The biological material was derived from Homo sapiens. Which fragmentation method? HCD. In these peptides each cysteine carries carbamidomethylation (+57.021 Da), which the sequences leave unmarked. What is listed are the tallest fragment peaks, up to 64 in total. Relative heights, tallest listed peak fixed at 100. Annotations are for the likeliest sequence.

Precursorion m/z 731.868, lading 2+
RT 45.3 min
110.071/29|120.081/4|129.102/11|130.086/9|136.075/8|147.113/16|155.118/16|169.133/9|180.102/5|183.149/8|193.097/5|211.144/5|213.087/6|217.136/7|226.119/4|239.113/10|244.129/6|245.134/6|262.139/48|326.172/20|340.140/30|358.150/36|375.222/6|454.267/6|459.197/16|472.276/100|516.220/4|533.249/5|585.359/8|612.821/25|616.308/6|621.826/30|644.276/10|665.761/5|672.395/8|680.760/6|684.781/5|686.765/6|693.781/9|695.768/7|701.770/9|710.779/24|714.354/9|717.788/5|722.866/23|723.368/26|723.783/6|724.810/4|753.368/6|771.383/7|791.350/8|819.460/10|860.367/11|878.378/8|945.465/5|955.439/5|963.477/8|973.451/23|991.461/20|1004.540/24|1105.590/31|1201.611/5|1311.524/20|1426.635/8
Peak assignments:
110.071,Imm-H
120.081,Imm-F
129.102,y1-H2O
130.086,y1-NH3
136.075,Imm-Y
147.113,y1
183.149,internal-LP-CO
193.097,a2
211.144,internal-LP
239.113,internal-HT
244.129,y2-H2O
262.139,y2
326.172,internal-PID
340.140,b3-H2O
358.150,b3
375.222,y3
454.267,y4-H2O
459.197,b4
472.276,y4
516.220,b5
585.359,y5
612.821,y11-H2O++
621.826,y11++
644.276,b6
672.395,y6
722.866,prec-H2O++
723.368,prec-H2O++ iso1
791.350,b7
819.460,y7
860.367,b8-H2O
878.378,b8
973.451,b9-H2O
991.461,b9
1004.540,y9
1105.590,y10
Sequence: GYHTGQFSLPIDK (confidence 99%)
Modifications: none; Theoretical neutral mass: 1461.7252 Da; Share of listed intensity explained: 74%; Cleavages seen: 11 of 12; Protein: N-acetylglucosamine-6-sulfatase (GNS, P15586); Observed mass: 1461.721 Da; Residues whose order the peaks leave open: G1-Y2